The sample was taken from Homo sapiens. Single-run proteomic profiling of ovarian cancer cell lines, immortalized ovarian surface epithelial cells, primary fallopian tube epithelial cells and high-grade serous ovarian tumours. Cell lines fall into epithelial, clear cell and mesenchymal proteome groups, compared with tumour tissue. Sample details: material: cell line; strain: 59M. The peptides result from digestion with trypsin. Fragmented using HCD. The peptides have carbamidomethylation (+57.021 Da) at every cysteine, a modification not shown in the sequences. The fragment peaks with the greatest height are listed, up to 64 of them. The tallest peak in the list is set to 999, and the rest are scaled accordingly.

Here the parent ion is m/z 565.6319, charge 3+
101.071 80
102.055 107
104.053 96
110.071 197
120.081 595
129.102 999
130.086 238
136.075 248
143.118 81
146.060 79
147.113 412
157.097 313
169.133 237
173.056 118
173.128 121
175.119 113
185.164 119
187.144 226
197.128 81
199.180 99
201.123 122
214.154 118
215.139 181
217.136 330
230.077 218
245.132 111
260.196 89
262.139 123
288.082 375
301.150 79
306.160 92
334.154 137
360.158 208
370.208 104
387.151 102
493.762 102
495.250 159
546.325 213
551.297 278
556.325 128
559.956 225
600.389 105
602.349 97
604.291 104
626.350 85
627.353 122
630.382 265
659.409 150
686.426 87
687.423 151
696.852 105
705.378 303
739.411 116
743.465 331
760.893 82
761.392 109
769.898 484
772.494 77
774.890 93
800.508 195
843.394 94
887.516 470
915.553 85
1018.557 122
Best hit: [Carbamyl]-IEASRNELHNLLDK, 99%
Mods: carbamylation on the N-terminus | Chemical formula: C71H119N23O25 | Mass error: -0.5 ppm | Explained intensity: 35% | Cleavages seen: 8 of 13 | Protein match: ADP-ribosylation factor-like protein 8B (ARL8B, Q9NVJ2) | Species: Homo sapiens | Order not fixed by the main ion series: A3-E7
Assigned peaks: a1 = 129.102; y13 2+ = 769.898; y1 = 147.113; b1 = 157.097; y12 2+ = 705.378; y1-NH3 = 130.086; precursor-NH3 3+ = 559.956; Imm-H = 110.071; y2 = 262.139; y6 = 739.411; y13-NH3 2+ = 761.392; Imm-E = 102.055; b10 2+ = 604.291; y6 2+ = 370.208; y5 = 602.349; b7 = 843.394; b13 2+ = 774.890; y13-H2O 2+ = 760.893